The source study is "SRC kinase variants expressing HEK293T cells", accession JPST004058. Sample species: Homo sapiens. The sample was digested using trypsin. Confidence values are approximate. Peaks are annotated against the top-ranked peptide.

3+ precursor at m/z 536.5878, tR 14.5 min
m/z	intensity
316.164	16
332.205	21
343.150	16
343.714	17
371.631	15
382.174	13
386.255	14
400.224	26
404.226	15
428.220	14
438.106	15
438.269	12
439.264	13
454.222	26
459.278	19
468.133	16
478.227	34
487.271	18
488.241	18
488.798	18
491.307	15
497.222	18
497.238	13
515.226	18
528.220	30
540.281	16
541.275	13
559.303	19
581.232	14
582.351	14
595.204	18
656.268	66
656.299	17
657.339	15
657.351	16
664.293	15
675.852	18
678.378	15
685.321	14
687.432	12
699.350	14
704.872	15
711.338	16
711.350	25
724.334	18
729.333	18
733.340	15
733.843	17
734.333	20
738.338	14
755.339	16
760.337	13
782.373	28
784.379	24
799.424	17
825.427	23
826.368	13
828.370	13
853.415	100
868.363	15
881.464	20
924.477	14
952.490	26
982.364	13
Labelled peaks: 400.224 y4-H3PO4; 428.220 b4; 656.268 y6; 657.351 y7-H3PO4; 711.338 b7; 724.334 y14-H2O++; 733.340 y14++; 733.843 y14++ M+1; 755.339 y7; 760.337 y15-NH3++; 782.373 b8; 799.424 y9-H3PO4; 826.368 y8; 853.415 b9; 952.490 b10
Peptide candidates:
1) AAERPGEAAVASS[+79.9663]PSK (possible)
2) AAERPGEAAVASSPS[+79.9663]K (unlikely)
Too few site-determining ions to place the modification firmly.